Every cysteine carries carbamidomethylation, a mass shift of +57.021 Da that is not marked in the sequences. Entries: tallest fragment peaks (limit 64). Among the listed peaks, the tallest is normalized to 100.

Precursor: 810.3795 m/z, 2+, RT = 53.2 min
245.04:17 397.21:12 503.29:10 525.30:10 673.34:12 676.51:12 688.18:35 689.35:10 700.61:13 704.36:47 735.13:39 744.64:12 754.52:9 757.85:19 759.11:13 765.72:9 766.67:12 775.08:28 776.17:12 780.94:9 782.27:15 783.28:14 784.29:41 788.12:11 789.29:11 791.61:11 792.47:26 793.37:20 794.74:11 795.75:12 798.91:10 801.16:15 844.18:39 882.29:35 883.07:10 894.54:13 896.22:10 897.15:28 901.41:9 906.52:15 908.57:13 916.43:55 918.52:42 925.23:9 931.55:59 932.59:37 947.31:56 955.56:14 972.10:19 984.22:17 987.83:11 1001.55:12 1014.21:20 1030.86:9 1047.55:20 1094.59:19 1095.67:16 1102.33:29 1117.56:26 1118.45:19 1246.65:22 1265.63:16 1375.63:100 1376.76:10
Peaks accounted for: 245.04 (y2); 503.29 (y4); 673.34 (y6); 916.43 (y8); 1047.55 (y9); 1118.45 (y10); 1265.63 (y11); 704.36 (b6); 947.31 (b8); 1117.56 (b10); 1246.65 (b11); 1375.63 (b12); 784.29 (y7-NH3); 1376.76 (b12 iso1)
Interpretation: IQIFAMDQGIEEPE, probability 90%
Modified residues: none | Chemical formula: C71H110N16O25S | Calculated mass: 1618.7549 Da | Error: -6.4 ppm | Matched intensity: 33% | Cleavages seen: 8 of 13 | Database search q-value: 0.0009 | Residues whose order the peaks leave open: I1-I3, D7-Q8, G9-I10, P13-E14

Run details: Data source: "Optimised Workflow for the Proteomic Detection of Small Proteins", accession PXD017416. In terms of species, the sample is from Bacillus subtilis subsp. subtilis str. 168. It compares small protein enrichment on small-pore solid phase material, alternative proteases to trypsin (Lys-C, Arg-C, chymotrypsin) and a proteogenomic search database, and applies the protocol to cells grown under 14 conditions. Sample details: strain: 168 trp+; material: cells (intracellular proteins); extract: Lys-C digest; method: LTQ Orbitrap Elite, CID. Proteins were subjected to digestion with trypsin. The peptide ions were fragmented by CID. Expect fragment mass errors of up to 0.5 m/z.